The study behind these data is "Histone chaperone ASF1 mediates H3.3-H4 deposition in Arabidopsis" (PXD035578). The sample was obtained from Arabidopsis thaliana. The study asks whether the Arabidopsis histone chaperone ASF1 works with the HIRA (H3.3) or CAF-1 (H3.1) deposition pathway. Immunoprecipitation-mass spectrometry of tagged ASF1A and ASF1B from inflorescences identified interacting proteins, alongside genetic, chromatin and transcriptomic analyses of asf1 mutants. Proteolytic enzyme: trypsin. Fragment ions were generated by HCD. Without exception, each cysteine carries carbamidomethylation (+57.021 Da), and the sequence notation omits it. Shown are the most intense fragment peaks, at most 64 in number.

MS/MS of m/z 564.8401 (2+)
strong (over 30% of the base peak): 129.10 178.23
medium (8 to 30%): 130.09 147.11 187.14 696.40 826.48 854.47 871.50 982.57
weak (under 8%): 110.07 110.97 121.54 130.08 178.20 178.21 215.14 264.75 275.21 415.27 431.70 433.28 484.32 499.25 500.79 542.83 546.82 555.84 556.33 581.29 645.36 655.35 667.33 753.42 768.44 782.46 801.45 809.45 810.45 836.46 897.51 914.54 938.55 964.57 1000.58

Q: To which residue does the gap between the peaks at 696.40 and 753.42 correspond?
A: The residue mass of glycine (G) is 57.02, which matches the gap of 57.02.

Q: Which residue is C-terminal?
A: Lysine (K).

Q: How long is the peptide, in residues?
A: The peptide has 10 residues.

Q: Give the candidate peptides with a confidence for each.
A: TLIRPDGTKK (very high)

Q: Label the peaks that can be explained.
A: [(129.10, "y1-H2O"), (130.09, "y1-NH3"), (147.11, "y1"), (187.14, "a2"), (215.14, "b2"), (275.21, "y2"), (415.27, "y4-H2O"), (433.28, "y4"), (484.32, "b4"), (499.25, "int. PDGTK"), (555.84, "precursor-H2O^2"), (556.33, "precursor-NH3^2"), (645.36, "y6"), (696.40, "b6"), (753.42, "b7"), (801.45, "y7"), (826.48, "a8"), (836.46, "b8-H2O"), (854.47, "b8"), (897.51, "y8-NH3"), (914.54, "y8"), (982.57, "b9")]